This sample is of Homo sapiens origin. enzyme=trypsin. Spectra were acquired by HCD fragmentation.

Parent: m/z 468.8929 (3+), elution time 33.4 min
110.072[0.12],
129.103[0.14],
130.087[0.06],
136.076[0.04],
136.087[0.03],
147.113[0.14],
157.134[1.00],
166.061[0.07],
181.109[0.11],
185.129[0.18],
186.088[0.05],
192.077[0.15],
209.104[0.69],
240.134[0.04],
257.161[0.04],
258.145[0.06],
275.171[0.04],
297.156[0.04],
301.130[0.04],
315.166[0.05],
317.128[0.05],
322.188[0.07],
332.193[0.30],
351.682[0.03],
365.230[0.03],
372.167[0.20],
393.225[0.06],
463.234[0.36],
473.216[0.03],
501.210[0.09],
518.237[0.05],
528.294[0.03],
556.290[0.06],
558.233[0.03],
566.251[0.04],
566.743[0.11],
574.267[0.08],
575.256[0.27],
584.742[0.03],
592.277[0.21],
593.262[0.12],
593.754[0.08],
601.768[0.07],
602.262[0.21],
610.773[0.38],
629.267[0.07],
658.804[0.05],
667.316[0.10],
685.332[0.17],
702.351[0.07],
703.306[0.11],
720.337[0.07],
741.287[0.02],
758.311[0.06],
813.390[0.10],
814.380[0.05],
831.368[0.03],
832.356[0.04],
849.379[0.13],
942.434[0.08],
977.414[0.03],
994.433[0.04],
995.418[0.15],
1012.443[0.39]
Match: AIAHYEQQ[Deamidated]MGQK, confident, 99%
Theoretical neutral mass: 1403.6503 Da | Mass error: +4.6 ppm | Explained intensity: 86% | Cleavages seen: 11 of 11 | Measured neutral mass: 1403.657 Da | Stretches of unproven order: none
Peak identities:
- y1, 147.113
- y2, 275.171
- y3, 332.193
- y4, 463.234
- y5, 592.277
- y6, 720.337
- y7, 849.379
- y8, 1012.443
- y9++, 575.256
- y10++, 610.773
- y11++, 667.316
- b2, 185.129
- b4, 393.225
- b5, 556.290
- b6, 685.332
- b7, 813.390
- b8, 942.434
- y1-H2O, 129.103
- y1-NH3, 130.087
- y2-H2O, 257.161
- y2-NH3, 258.145
- y3-NH3, 315.166
- y6-NH3, 703.306
- y7-H2O, 831.368
- y7-NH3, 832.356
- y8-H2O, 994.433
- y8-NH3, 995.418
- y9-H2O++, 566.251
- y9-NH3++, 566.743
- y10-H2O++, 601.768
- y10-NH3++, 602.262
- y11-NH3++, 658.804
- a2, 157.134
- a4, 365.230
- a5, 528.294
- internal-AH-CO, 181.109
- internal-GQ, 186.088
- internal-AH, 209.104
- internal-HY, 301.130
- internal-MGQ, 317.128
- internal-IAH, 322.188
- internal-AHY, 372.167
- internal-AHYE, 501.210
- internal-HYEQ, 558.233
- H immonium, 110.072
- Y immonium, 136.076